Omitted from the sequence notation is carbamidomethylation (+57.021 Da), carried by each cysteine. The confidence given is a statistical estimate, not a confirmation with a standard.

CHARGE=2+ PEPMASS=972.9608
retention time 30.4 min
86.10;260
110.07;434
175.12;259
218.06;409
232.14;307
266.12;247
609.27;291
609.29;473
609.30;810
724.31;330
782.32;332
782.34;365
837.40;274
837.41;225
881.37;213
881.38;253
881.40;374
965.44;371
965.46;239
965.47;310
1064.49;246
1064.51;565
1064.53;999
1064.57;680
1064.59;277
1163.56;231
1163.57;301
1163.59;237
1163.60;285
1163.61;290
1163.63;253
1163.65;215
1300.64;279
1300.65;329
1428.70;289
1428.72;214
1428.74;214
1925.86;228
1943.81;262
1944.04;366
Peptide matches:
* GCLDAGAHVVQLDFTEGR (almost certain, 99%)
Bonds covered: 11 of 17
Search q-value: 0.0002
Precursor neutral mass: 1943.907 Da
Residues whose order the peaks leave open: G1-C2, L3-A5, G6-A7, F14-E16
Assignments:
ion	m/z
Imm-L/I	86.10
Imm-H	110.07
y1	175.12
b2	218.06
y2	232.14
GAH internal	266.12
y5	609.30
y6	724.31
b8	782.32
y7	837.41
b9	881.40
y8	965.47
y9	1064.53
y10	1163.61
y11	1300.65
y13	1428.72

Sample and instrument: The origin of the sample is Streptomyces globisporus. Streptomyces isolates from the rhizosphere of wild medicinal plants are screened for novel bioactive compounds, with shotgun proteomics used to support discovery and characterization. Isolates were grown in ISP-4 broth for three days and their intracellular proteins were profiled. The sample: material: mycelium; setting: rhizosphere isolate of wild medicinal plants; medium: ISP-4 broth; time: 3 days growth; extract: intracellular proteins, tryptic digest. Digest: trypsin. The mass spectrometer used for acquisition was TripleTOF 5600.